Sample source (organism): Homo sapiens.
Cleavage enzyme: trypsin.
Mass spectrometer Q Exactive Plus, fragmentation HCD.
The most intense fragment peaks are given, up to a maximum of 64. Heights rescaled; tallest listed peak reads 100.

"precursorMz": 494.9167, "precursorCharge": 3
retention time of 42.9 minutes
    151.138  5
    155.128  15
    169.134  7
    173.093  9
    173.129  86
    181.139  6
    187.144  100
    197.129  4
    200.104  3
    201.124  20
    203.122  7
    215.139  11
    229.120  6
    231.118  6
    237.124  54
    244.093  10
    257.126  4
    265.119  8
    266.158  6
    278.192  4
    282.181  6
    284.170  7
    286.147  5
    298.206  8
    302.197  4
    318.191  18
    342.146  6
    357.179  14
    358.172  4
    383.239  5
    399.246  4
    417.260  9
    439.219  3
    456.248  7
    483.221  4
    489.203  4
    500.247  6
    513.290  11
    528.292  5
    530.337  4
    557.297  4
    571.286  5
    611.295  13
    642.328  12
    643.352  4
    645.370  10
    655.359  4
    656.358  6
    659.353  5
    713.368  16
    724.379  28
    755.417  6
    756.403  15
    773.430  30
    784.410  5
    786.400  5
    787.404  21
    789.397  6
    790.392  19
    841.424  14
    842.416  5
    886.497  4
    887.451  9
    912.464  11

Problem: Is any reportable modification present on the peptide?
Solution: Yes: a heavy SILAC label on R16.

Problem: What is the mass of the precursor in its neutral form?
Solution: 1481.728 Da, where the mass equals 3 times (m/z − 1.00728).

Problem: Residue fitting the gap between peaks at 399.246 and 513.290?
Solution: The peaks are 114.044 apart, matching asparagine (N) with residue mass 114.043.

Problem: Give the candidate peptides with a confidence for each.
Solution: TAAANAAAGAAENAFR[Label:13C(6)]
Certainty: firm
Other contenders: none found

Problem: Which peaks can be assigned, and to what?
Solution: 173.093 b2, 181.139 y1, 399.246 y3, 483.221 b6-NH3, 500.247 b6, 513.290 y4, 571.286 b7, 611.295 y13-H2O(2+), 642.328 b8, 713.368 y6, 784.410 y7, 841.424 b11, 912.464 y9

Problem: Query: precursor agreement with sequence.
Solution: We calculate m/z 494.9179, so the error is -2.4 ppm.

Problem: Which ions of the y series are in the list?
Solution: y1, y3, y4, y6, y7 and y9.

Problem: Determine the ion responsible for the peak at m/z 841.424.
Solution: The signal at m/z 841.424 is annotated b11: the first 11 residues (TAAANAAAGAA), charge 1+.

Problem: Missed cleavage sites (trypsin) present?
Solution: No site was missed.